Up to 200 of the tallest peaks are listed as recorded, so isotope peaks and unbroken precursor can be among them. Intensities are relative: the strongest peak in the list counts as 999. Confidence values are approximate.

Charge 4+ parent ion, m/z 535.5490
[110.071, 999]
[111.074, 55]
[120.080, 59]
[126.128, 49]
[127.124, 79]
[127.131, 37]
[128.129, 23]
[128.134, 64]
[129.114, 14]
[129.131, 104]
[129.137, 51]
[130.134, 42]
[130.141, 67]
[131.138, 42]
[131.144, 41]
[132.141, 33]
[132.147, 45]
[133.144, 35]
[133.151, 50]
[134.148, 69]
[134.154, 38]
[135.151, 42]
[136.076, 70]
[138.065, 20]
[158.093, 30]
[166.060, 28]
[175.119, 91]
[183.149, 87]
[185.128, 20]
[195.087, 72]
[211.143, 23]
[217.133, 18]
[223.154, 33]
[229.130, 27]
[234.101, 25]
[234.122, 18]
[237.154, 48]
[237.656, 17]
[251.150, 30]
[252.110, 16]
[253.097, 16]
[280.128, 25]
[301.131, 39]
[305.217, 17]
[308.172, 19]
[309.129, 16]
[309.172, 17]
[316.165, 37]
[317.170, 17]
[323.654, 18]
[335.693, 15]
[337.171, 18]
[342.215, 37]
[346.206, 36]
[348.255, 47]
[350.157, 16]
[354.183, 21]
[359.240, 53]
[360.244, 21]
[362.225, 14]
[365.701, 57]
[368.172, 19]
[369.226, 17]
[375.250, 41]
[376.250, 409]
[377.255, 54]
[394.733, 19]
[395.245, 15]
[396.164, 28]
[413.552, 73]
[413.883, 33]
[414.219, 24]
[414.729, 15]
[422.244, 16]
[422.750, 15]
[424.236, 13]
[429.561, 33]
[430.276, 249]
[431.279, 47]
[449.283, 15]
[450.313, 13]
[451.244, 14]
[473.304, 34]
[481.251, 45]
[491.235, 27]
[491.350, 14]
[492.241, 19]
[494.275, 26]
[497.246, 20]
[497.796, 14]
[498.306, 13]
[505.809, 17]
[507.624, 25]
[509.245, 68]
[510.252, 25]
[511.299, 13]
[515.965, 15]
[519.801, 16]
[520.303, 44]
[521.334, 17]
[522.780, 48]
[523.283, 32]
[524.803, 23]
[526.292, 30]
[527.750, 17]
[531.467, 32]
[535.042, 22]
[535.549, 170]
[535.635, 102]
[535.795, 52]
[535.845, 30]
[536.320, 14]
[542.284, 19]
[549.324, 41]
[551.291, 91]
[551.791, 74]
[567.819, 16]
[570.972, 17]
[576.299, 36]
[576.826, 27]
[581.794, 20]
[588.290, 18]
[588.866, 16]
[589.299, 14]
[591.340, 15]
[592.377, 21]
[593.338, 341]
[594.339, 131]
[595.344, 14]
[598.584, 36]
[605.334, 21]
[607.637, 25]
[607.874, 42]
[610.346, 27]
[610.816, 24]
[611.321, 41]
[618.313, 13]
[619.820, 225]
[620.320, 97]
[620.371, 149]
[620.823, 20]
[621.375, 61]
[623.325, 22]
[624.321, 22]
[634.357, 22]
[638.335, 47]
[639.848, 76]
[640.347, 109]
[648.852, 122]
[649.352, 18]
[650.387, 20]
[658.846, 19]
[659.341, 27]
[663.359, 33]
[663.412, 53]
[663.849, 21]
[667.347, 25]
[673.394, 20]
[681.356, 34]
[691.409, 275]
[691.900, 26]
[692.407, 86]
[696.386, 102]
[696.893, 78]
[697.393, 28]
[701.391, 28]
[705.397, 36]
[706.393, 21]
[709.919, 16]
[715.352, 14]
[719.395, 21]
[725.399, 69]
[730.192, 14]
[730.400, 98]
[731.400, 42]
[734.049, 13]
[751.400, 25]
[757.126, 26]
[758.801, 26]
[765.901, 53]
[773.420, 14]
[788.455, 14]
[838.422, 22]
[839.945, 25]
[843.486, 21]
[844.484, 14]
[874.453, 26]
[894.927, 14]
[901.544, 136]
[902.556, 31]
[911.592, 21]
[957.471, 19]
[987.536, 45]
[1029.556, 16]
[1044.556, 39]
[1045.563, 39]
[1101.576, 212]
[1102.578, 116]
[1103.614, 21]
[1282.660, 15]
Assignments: 175.119 [y1 +R], 359.240 [y3 +LA], 430.276 [y4 +A], 593.338 [y5 +Y], 730.400 [y6 +H], 365.701 [y6++], 843.486 [y7 +L], 422.244 [y7++], 987.536 [y9 +GS], 494.275 [y9++], 1044.556 [y10 +G], 522.780 [y10++], 1101.576 [y11 +G], 551.291 [y11++], 619.820 [y12++ +H], 413.552 [y12+++], 451.244 [y13+++ +L], 376.250 [b1 +[TMTpro]-A], 473.304 [b2 +P], 620.371 [b3 +F], 691.409 [b4 +A], 788.455 [b5 +P], 901.544 [b6 +L], 519.801 [b7++ +H], 576.826 [b9++ +GG], 605.334 [b10++ +G], 648.852 [b11++ +S], 705.397 [b12++ +L], 158.093 [y1-NH3], 229.130 [y2-NH3], 342.215 [y3-NH3], 542.284 [y11-H2O++], 610.816 [y12-H2O++], 751.400 [y15-H2O++], 673.394 [b4-H2O], 567.819 [b9-H2O++], 639.848 [b11-H2O++], 696.386 [b12-H2O++], 348.255 [a1], 592.377 [a3], 663.412 [a4], 535.549 [parent++++], 183.149 [internal PL-CO], 185.128 [internal AL], 195.087 [internal HG], 211.143 [internal PL], 223.154 [internal LH-CO], 251.150 [internal LH], 252.110 [internal HGG], 301.131 [internal HY], 308.172 [internal LHG], 309.129 [internal HGGG], 316.165 [internal PFA], 663.359 [internal PFAPLH], 110.071 [immonium H], 120.080 [immonium F], 129.114 [immonium R], 136.076 [immonium Y], 126.128 [tag reporter], 127.124 [tag reporter], 127.131 [tag reporter], 128.129 [tag reporter], 128.134 [tag reporter], 129.131 [tag reporter], 129.137 [tag reporter], 130.134 [tag reporter], 130.141 [tag reporter], 131.138 [tag reporter], 131.144 [tag reporter], 132.141 [tag reporter], 132.147 [tag reporter], 133.144 [tag reporter], 133.151 [tag reporter], 134.148 [tag reporter], 134.154 [tag reporter], 135.151 [tag reporter], 111.074 [immonium H isotope], 317.170 [internal PFA isotope], 360.244 [y3 isotope], 377.255 [b1 isotope], 413.883 [y12+++ isotope], 414.219 [y12+++ 2nd isotope], 431.279 [y4 isotope], 523.283 [y10++ isotope], 535.795 [parent++++ isotope], 551.791 [y11++ isotope], 594.339 [y5 isotope], 595.344 [y5 2nd isotope], 620.320 [y12++ isotope], 620.823 [y12++ 2nd isotope], 621.375 [b3 isotope], 640.347 [b11-H2O++ isotope], 649.352 [b11++ isotope], 692.407 [b4 isotope], 696.893 [b12-H2O++ isotope], 697.393 [b12-H2O++ 2nd isotope], 731.400 [y6 isotope], 844.484 [y7 isotope], 902.556 [b6 isotope], 1045.563 [y10 isotope], 1102.578 [y11 isotope]
Best match: [TMTpro]-APFAPLHGGGSLHYALAR
Probability: 99%
Chemical formula: C93[13C]7H152N26[15N]2O24; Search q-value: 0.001; Protein match: Neurofilament heavy polypeptide (NEFH, P12036); Species: Homo sapiens; Observed mass: 2138.167 Da; Cleavage: one end was not made by the enzyme; Residues whose order the peaks leave open: L16-A17

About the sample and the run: Organism of origin: Homo sapiens. Conditions of this sample: run type: fraction series; material: spinal cord tissue; extract: high-pH reversed-phase peptide fraction; fraction: 24. The peptides come from proteins digested with trypsin. Instrument and fragmentation method: Orbitrap Astral, HCD.